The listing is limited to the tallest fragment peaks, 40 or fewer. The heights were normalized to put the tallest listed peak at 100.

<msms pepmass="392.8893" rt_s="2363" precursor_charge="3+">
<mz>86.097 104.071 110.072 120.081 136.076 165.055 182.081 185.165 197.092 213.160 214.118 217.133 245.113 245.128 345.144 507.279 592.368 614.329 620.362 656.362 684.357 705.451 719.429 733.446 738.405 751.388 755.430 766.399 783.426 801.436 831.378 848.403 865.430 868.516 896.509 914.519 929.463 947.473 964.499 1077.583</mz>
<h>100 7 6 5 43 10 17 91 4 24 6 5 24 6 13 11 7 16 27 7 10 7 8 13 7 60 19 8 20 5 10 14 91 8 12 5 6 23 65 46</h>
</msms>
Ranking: {"VIVNHRIYY": 0.99}
PTMs: none; Molecular formula: C56H85N15O13; Precursor error: +0.8 ppm; Matched intensity: 73%; Bonds covered: 8 of 8; From protein: Protein fem-1 homolog C (FEM1C, Q96JP0); Location: 593-601; Organism: Homo sapiens; Residues the ladder does not order: none
Labelled peaks: 182.08 y1 +Y; 345.14 y2 +Y; 614.33 y4 +RI; 751.39 y5 +H; 865.43 y6 +N; 964.50 y7 +V; 1077.58 y8 +I; 213.16 b2 +VI; 719.43 b6; 848.40 y6-NH3; 947.47 y7-NH3; 185.17 a2; 214.12 int. VN; 507.28 int. VNHR; 86.10 immonium L/I; 110.07 immonium H; 136.08 immonium Y

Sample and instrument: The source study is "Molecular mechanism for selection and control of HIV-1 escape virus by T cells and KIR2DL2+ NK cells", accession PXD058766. Species in the dataset: Homo sapiens and Human immunodeficiency virus 1. Recorded for this sample: strain: CD4.221-C*12:02; material: B lymphoblastoid cells; treatment: HIV-1 NL4-3 PolV472A infection; genotype: virus Pol V472A mutant; time: 3 days post infection; extract: HLA class I peptides (W6/32 immunoprecipitation); fraction: even fraction pool. The analysis was done without digesting the sample with a protease. Note that the instrument was Q Exactive HF.